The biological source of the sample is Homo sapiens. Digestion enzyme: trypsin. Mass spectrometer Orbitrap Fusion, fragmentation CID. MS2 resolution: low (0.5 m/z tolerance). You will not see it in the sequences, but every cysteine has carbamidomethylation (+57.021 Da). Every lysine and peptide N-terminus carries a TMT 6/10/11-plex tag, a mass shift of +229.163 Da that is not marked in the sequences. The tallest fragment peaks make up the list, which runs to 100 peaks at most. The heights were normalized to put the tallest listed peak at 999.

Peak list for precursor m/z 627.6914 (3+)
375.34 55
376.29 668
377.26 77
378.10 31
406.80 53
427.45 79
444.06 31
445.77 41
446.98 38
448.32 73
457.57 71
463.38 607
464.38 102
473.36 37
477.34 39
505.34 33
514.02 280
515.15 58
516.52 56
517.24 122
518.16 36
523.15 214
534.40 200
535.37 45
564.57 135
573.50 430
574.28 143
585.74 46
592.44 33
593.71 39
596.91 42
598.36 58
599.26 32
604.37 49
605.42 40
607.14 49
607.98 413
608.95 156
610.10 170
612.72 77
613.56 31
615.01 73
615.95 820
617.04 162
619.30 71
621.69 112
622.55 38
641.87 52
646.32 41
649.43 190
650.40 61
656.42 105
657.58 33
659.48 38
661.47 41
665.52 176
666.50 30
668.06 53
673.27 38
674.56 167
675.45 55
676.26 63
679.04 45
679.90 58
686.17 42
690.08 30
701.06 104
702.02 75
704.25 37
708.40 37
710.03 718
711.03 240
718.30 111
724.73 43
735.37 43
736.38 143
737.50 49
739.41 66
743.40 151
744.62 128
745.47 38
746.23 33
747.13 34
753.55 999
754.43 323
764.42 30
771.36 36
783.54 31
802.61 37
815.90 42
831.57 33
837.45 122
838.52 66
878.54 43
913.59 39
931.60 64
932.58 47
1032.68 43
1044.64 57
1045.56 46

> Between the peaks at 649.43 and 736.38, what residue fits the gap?
Gap: 86.95 | Match: serine (S) | Residue mass: 87.03

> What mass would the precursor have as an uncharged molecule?
1880.052 Da, from (m/z − 1.00728) × 3.

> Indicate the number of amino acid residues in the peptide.
Residue count: 14.

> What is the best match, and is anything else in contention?
1. SEALLSTLTSDASK (prob. 99%)

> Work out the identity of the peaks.
376.29: y1
377.26: y1 M+1
463.38: y2
464.38: y2 M+1
514.02: b8-H2O^2+
523.15: b8^2+
534.40: y3
535.37: y3 M+1
564.57: b9-H2O^2+
573.50: b9^2+
607.98: b10-H2O^2+
621.69: parent-H2O^3+
649.43: y4
650.40: y4 M+1
665.52: b11-H2O^2+
674.56: b11^2+
701.06: b12-H2O^2+
710.03: b12^2+
736.38: y5
737.50: y5 M+1
743.40: b5
753.55: b13^2+
837.45: y6
838.52: y6 M+1
931.60: b7
1044.64: b8
1045.56: b8 M+1

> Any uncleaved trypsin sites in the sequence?
No.